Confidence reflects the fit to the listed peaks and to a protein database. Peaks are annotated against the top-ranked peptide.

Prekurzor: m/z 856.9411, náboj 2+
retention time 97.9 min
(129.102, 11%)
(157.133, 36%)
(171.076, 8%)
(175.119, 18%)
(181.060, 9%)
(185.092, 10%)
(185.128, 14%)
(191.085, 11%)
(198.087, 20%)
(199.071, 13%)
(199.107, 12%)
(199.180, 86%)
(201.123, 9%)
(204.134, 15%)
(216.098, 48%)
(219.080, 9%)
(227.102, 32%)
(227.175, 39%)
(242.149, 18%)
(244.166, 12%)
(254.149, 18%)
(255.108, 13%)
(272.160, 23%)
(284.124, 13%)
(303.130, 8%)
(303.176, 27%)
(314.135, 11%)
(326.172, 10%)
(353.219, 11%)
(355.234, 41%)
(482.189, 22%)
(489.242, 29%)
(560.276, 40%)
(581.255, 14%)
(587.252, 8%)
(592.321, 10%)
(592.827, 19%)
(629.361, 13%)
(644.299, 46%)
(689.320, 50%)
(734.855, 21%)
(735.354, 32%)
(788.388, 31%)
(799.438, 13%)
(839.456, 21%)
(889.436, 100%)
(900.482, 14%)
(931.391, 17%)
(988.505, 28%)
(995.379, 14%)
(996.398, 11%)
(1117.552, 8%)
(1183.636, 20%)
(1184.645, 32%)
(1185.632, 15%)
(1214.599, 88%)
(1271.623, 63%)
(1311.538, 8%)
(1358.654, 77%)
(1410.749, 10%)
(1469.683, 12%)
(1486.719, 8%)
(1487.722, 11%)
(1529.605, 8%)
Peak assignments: y1 (175.119), int. QS-H2O (198.087), int. PE-CO (199.107), a2 (199.180), int. VT (201.123), int. QS (216.098), int. PE (227.102), b2 (227.175), int. IQ (242.149), int. GPE (284.124), y2 (303.176), int. PEV (326.172), b3 (355.234), y4 (489.242), y5 (560.276), y6 (689.320), y14-H2O++ (734.855), y14-H2O++ 13C (735.354), y7 (788.388), y8 (889.436), y9 (988.505), y10 (1117.552), y11 (1214.599), y12 (1271.623), y13 (1358.654), y14-NH3 (1469.683), y14 (1486.719), y14 13C (1487.722)
Best hit: LIQSGPEVTVEAGEQR (secure)
Formula: C72H121N21O27
Order not fixed by the main ion series: G13-E14

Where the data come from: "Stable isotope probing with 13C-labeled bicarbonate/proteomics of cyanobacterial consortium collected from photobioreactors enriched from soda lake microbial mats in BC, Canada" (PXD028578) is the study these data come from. The sample: organism: cyanobacterial consortium (Candidatus Phormidium alkaliphilum with heterotrophic bacteria); material: cell pellet; treatment: 13C-bicarbonate (2% 13C); setting: stirred photobioreactor, 16:8 h light:dark. Enzymatic digestion was performed using trypsin. MS2 spectra: HCD, acquired on Q Exactive.